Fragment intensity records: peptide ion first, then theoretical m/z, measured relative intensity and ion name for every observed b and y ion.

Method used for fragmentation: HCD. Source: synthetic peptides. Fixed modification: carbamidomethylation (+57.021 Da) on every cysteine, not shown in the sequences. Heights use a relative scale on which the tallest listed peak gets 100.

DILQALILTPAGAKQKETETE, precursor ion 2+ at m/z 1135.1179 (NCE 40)
148.060	7	y1
229.118	86	b2
249.108	7	y2
342.202	54	b3
378.151	2	y3
470.261	35	b4
541.298	100	b5
644.823	2	y12++
654.382	35	b6
736.336	17	y6
767.466	10	b7
864.395	5	y7
992.490	8	y8
1063.527	3	y9
1120.548	7	y10
1191.585	3	y11
1288.638	17	y12
1389.686	3	y13

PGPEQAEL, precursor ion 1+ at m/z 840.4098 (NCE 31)
155.081	29	b2
381.177	100	b4
460.240	7	y4
509.235	66	b5
580.273	66	b6
686.336	57	y6
709.315	78	b7
743.357	17	y7

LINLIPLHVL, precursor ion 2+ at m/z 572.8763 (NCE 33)
227.175	28	b2
231.170	2	y2
341.218	69	b3
368.229	33	y3
454.302	19	b4
481.313	4	y4
567.386	1	b5
578.366	100	y5
691.450	27	y6
804.534	6	y7
918.577	29	y8
1031.661	2	y9

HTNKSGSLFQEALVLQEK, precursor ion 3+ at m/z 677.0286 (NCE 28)
147.113	19	y1
239.114	23	b2
353.157	4	b3
404.214	36	y3
413.214	15	b8++
481.252	5	b4
486.749	22	b9++
517.298	61	y4
529.298	8	y9++
550.778	32	b10++
568.284	8	b5
602.832	9	y10++
615.299	40	b11++
616.366	68	y5
625.305	6	b6
650.818	51	b12++
707.360	31	b13++
729.451	70	y6
756.894	24	b14++
800.488	91	y7
813.436	9	b15++
825.421	30	b8
877.465	9	b16++
895.986	17	y16++
929.530	100	y8
946.510	16	y17++
972.490	22	b9
1057.589	52	y9
1100.548	6	b10
1204.657	27	y10
1317.741	4	y11

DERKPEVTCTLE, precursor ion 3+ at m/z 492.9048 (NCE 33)
148.060	100	y1
245.077	5	b2
261.145	11	y2
378.188	2	b6++
401.178	7	b3
427.722	16	b7++
478.246	24	b8++
529.273	5	b4
558.261	18	b9++
608.785	11	b10++
616.819	4	y10++
755.368	6	b6
854.437	6	b7
955.484	5	b8

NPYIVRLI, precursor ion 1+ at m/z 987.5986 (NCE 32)
212.103	17	b2
375.166	100	b3
488.250	46	b4
587.319	23	b5
743.420	50	b6
856.504	27	b7
873.556	15	y7

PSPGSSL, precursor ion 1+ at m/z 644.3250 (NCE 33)
185.092	15	b2
219.134	2	y2
282.145	2	b3
306.166	4	y3
339.166	5	b4
363.187	2	y4
426.198	6	b5
460.240	100	y5
513.230	2	b6
547.272	8	y6

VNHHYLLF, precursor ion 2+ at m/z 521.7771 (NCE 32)
166.086	100	y1
214.119	4	b2
279.170	46	y2
326.154	42	b5++
351.178	16	b3
382.696	81	b6++
415.221	2	y6++
439.238	16	b7++
488.236	48	b4
651.300	97	b5
764.384	90	b6
829.436	7	y6
877.468	16	b7
943.478	3	y7

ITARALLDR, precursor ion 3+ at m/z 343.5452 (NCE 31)
175.119	41	y1
215.139	2	b2
290.146	3	y2
372.230	3	y6++
403.230	5	y3
407.748	27	y7++
458.272	100	y8++
513.314	4	b5
516.314	6	y4
587.351	13	y5
626.398	4	b6

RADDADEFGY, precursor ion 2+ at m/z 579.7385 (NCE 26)
182.081	59	y1
228.146	1	b2
239.103	70	y2
343.172	3	b3
386.171	15	y3
387.157	6	b7++
458.199	7	b4
460.691	3	b8++
489.202	6	b9++
529.237	5	b5
644.263	21	b6
773.306	100	b7
920.374	93	b8
977.396	74	b9

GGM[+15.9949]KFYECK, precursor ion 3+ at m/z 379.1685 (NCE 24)
115.050	34	b2
147.113	15	y1
262.086	11	b3
269.128	3	b5++
300.128	17	y4++
307.143	80	y2
350.660	2	b6++
373.663	4	y5++
390.181	11	b4
436.186	81	y3
437.710	51	y6++
511.228	100	y7++
537.249	27	b5
539.738	37	y8++
599.249	85	y4
700.312	6	b6
746.318	39	y5
829.355	3	b7
874.413	9	y6

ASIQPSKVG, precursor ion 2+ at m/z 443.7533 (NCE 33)
159.076	13	b2
175.108	7	y2
272.160	6	b3
303.203	21	y3
390.235	16	y4
400.219	4	b4
487.287	100	y5
615.346	6	y6
728.430	5	y7
815.462	2	y8

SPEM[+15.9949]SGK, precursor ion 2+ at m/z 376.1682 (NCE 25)
147.113	9	y1
185.092	9	b2
204.134	2	y2
291.166	3	y3
314.135	2	b3
332.652	100	y6++
438.202	6	y4
461.170	1	b4
567.244	25	y5
664.297	12	y6

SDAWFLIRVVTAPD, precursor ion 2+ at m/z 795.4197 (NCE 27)
203.066	2	b2
231.098	100	y2
274.103	3	b3
302.135	13	y3
403.182	2	y4
460.183	5	b4
495.264	5	b8++
544.798	2	b9++
607.251	4	b5
644.856	3	b11++
720.335	3	b6
757.420	8	y7
833.419	1	b7
870.504	8	y8
983.588	9	y9
989.520	4	b8
1088.589	4	b9
1130.657	11	y10
1187.657	13	b10
1288.705	10	b11
1316.736	3	y11
1359.742	35	b12